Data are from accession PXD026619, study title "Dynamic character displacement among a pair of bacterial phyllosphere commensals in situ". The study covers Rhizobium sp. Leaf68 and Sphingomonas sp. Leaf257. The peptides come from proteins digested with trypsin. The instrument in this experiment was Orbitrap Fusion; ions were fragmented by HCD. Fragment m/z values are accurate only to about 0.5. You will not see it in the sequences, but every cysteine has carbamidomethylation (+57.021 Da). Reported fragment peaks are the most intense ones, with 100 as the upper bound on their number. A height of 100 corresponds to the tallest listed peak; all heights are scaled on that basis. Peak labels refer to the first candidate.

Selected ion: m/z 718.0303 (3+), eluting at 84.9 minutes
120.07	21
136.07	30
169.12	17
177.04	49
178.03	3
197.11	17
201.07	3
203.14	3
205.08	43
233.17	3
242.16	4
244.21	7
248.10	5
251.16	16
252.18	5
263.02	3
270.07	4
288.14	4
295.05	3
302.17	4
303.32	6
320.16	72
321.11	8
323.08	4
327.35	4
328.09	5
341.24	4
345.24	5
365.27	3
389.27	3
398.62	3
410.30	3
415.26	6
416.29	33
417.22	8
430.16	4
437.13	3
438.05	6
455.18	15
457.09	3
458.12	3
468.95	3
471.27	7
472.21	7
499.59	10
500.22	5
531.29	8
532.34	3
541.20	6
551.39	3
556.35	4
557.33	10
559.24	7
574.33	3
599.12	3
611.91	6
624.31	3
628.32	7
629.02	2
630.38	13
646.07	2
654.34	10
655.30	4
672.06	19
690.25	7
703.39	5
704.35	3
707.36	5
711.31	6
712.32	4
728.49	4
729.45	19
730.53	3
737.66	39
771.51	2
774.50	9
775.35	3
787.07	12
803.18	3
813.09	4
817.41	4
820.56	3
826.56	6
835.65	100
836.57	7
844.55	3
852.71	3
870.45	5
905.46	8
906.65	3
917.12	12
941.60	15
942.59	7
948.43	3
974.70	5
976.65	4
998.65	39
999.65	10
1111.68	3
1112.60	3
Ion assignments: [(416.29, "y3 +IRK"), (531.29, "y4 +D"), (630.38, "y5 +V"), (729.45, "y6 +V"), (844.55, "y7 +D"), (941.60, "y8 +P"), (998.65, "y9 +G"), (1111.68, "y10 +I"), (556.35, "y10²⁺"), (628.32, "y12²⁺ +GS"), (672.06, "y13²⁺ +S"), (737.66, "y14²⁺ +M"), (787.07, "y15²⁺ +V"), (835.65, "y16²⁺ +P"), (557.33, "y16³⁺"), (917.12, "y17²⁺ +Y"), (205.08, "b2 +GF"), (320.16, "b3 +D"), (177.04, "a2"), (455.18, "a4"), (120.07, "immonium F"), (136.07, "immonium Y"), (417.22, "y3 iso1"), (532.34, "y4 iso1"), (730.53, "y6 iso1"), (942.59, "y8 iso1"), (999.65, "y9 iso1"), (1112.60, "y10 iso1")]
Putative peptide: GFDYPVMSGSIGPDVVDIRK
How sure: 99%
Other contenders: none in contention
PTMs: none; Molecular formula: C96H150N24O30S; Theoretical neutral mass: 2151.0670 Da; Precursor error: +0.9 ppm; Explained intensity: 62%; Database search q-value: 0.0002; Precursor neutral mass: 2151.069 Da